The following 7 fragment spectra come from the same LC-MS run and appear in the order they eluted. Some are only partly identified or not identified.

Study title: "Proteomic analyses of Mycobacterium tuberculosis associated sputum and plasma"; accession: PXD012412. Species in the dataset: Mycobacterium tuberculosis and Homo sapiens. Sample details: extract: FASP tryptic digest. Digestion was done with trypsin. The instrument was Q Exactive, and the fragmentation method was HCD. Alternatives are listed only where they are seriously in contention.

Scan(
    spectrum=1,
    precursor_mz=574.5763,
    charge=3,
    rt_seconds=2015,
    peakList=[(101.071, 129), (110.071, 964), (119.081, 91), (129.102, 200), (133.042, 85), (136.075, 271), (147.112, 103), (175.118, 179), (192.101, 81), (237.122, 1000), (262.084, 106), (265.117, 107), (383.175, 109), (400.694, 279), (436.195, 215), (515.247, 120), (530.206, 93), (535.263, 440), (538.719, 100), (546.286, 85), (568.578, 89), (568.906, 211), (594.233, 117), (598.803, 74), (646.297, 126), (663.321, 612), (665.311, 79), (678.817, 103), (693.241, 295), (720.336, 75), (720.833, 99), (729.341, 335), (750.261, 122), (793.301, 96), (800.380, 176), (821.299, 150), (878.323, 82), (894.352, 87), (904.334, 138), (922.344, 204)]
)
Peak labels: 175.118 (y1), 436.195 (y3), 535.263 (y4), 663.321 (y5), 800.380 (y6), 400.694 (y6^2+), 515.247 (y9^2+), 693.241 (b5), 750.261 (b6), 821.299 (b7), 922.344 (b8), 530.206 (b9^2+), 594.233 (b10^2+), 646.297 (y5-NH3), 904.334 (b8-H2O), 793.301 (a7), 894.352 (a8), 568.578 (prec-H2O^3+), 568.906 (prec-NH3^3+), 262.084 (int. C[Carbamidomethyl]T), 101.071 (imm Q), 110.071 (imm H), 133.042 (imm C(cam))
Proposed sequence: RC[Carbamidomethyl]TC[Carbamidomethyl]N[Deamidated]GATHQVTC[Carbamidomethyl]R (confidence 90%)
Precursor mass error: -7.0 ppm; Share of listed intensity explained: 63%; Bonds covered: 8 of 13; Source protein: IgGFc-binding protein (FCGBP, Q9Y6R7)

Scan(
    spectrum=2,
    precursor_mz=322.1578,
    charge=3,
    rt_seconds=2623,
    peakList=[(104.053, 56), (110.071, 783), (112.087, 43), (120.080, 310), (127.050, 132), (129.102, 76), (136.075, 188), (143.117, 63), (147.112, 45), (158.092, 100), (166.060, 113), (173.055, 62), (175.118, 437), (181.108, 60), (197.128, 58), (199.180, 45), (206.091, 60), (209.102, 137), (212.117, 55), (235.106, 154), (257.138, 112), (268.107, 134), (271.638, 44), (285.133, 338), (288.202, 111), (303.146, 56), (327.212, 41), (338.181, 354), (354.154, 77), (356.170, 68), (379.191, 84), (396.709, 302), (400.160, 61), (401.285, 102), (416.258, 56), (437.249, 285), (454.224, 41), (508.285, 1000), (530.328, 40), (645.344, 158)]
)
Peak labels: 175.118 (y1), 338.181 (y2), 454.224 (b5), 158.092 (y1-NH3), 143.117 (a2), 112.087 (imm R-NH3), 136.075 (imm Y)
Proposed sequence: GIPGEDGYR selected as M+1 (confidence 25%) or GLRTDC[Carbamidomethyl]SR (confidence 20%) or none of these (confidence 55%)
Another sequence also explains some of the peaks.

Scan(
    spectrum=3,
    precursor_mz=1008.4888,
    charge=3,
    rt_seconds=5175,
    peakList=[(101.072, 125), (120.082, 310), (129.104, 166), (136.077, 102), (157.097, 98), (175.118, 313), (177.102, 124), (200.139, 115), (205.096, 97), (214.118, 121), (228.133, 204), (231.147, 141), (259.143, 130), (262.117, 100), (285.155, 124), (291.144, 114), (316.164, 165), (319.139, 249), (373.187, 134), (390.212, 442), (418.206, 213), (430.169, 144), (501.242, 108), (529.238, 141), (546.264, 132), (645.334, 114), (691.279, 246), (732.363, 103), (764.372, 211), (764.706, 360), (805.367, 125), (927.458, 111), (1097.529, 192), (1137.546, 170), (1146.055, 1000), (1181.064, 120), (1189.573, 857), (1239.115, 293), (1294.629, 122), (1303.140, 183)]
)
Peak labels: 175.118 (y1), 1189.573 (y20^2+), 1303.140 (y22^2+), 157.097 (b2), 418.206 (b4), 645.334 (b6), 1294.629 (b23^2+), 764.372 (b14-NH3^2+), 129.104 (a2), 390.212 (a4), 120.082 (imm F)
Proposed sequence: GVFNVQMEPKVVTDTDETELARQMER selected as M+1 (confidence 50%) or GVFNQVMEPKVVTDTDETELARQMER selected as M+1 (confidence 10%) or none of these (confidence 40%)
These differ by one swap of neighbours.

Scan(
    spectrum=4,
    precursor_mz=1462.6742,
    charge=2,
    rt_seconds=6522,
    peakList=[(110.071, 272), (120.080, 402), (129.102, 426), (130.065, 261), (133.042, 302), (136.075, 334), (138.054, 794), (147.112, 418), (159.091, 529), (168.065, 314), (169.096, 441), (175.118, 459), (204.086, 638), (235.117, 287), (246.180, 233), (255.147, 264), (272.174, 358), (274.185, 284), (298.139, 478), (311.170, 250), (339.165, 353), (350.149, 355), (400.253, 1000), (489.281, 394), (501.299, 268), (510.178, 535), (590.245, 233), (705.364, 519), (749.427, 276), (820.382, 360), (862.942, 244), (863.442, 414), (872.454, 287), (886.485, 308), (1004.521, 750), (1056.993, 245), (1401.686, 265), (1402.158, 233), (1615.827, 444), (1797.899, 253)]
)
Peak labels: 147.112 (y1), 246.180 (y2), 489.281 (y4), 820.382 (y7), 1615.827 (y14), 350.149 (b2), 510.178 (b3), 129.102 (y1-H2O), 133.042 (imm C(cam)), 136.075 (imm Y), 159.091 (imm W)
Proposed sequence: YWC[Carbamidomethyl]LWEGAQN[Deamidated]GRC[Carbamidomethyl]PLLVDSEGWVK (confidence 90%)
Precursor mass error: -2.8 ppm; Share of listed intensity explained: 28%; Bonds covered: 7 of 23; Source protein: Polymeric immunoglobulin receptor (PIGR, P01833)

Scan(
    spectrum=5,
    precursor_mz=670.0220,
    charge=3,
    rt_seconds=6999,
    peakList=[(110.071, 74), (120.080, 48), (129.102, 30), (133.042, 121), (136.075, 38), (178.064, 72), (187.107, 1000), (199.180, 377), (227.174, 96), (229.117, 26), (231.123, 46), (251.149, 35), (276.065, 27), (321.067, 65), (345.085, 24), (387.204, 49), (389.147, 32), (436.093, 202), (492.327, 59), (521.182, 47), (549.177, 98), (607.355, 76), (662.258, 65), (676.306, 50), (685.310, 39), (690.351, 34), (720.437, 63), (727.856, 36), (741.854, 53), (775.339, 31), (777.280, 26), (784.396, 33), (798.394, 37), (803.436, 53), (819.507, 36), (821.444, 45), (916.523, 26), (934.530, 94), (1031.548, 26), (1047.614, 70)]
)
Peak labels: 187.107 (y2), 227.174 (b2), 387.204 (b3), 662.258 (b5), 775.339 (b6), 798.394 (b13^2+), 199.180 (a2), 229.117 (int. DI), 251.149 (int. HL), 276.065 (int. C[Carbamidomethyl]D), 321.067 (int. C[Carbamidomethyl]C[Carbamidomethyl]), 389.147 (int. C[Carbamidomethyl]DI), 436.093 (int. C[Carbamidomethyl]C[Carbamidomethyl]D), 492.327 (int. KHLI), 549.177 (int. IC[Carbamidomethyl]C[Carbamidomethyl]D), 110.071 (imm H), 133.042 (imm C(cam))
Proposed sequence: LIC[Carbamidomethyl]C[Carbamidomethyl]DILDVLDKHLIPA (confidence 75%) or none of these (confidence 25%)

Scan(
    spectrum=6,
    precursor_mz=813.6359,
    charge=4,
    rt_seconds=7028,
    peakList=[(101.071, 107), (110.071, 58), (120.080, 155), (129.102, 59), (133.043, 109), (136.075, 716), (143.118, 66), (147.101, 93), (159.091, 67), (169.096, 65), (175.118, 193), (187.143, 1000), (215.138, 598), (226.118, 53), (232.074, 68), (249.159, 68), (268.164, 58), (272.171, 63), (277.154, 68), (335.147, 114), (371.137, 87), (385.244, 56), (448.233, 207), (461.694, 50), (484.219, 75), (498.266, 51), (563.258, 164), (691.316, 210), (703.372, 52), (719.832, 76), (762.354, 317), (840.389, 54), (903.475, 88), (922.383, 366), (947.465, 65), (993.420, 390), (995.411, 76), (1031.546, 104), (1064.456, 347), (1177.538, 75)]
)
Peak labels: 175.118 (y1), 335.147 (y2), 448.233 (y3), 563.258 (y4), 691.316 (y5), 762.354 (y6), 922.383 (y7), 461.694 (y7^2+), 993.420 (y8), 1064.456 (y9), 1177.538 (y10), 215.138 (b2), 385.244 (b4), 947.465 (b18-H2O^2+), 187.143 (a2), 169.096 (int. PA), 226.118 (int. GPA), 232.074 (int. AC[Carbamidomethyl]), 249.159 (int. YL-CO), 268.164 (int. LGP), 277.154 (int. YL), 101.071 (imm Q), 110.071 (imm H), 120.080 (imm F), 133.043 (imm C(cam)), 136.075 (imm Y)
Proposed sequence: TLLGPAFAEC[Carbamidomethyl]H[Carbamidomethyl]ALVDSTAYLAAC[Carbamidomethyl]AQDLC[Carbamidomethyl]R (confidence 30%) or TLLGPAFAE[Carbamidomethyl]C[Carbamidomethyl]HALVDSTAYLAAC[Carbamidomethyl]AQDLC[Carbamidomethyl]R (confidence 5%) or none of these (confidence 65%)
The peaks do not settle the modification site.

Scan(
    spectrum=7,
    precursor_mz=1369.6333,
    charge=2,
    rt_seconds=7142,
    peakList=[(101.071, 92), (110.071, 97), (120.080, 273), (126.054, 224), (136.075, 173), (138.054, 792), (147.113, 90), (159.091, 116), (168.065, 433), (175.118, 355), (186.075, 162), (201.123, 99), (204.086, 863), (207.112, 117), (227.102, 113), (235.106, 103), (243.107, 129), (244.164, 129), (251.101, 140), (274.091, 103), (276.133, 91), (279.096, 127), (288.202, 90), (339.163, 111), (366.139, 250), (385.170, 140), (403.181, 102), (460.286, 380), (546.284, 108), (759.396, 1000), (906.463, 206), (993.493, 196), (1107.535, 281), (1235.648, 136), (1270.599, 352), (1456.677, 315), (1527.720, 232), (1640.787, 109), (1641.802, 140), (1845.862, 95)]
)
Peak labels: 175.118 (y1), 288.202 (y2), 460.286 (y4), 759.396 (y7), 906.463 (y8), 993.493 (y9), 1107.535 (y10), 1270.599 (y11), 1456.677 (y12), 1527.720 (y13), 1640.787 (y14), 403.181 (b4), 385.170 (b4-H2O), 201.123 (int. IS), 207.112 (int. SF-CO), 235.106 (int. SF), 276.133 (int. FQ), 101.071 (imm Q), 120.080 (imm F), 136.075 (imm Y), 159.091 (imm W), 1641.802 (y14 isotope)
Proposed sequence: SDISFQN[Deamidated]TGFLAWYNSFPSDATLR (confidence 60%) or SDISFQ[Deamidated]NTGFLAWYNSFPSDATLR (confidence 5%) or none of these (confidence 35%)
The peaks do not settle the modification site.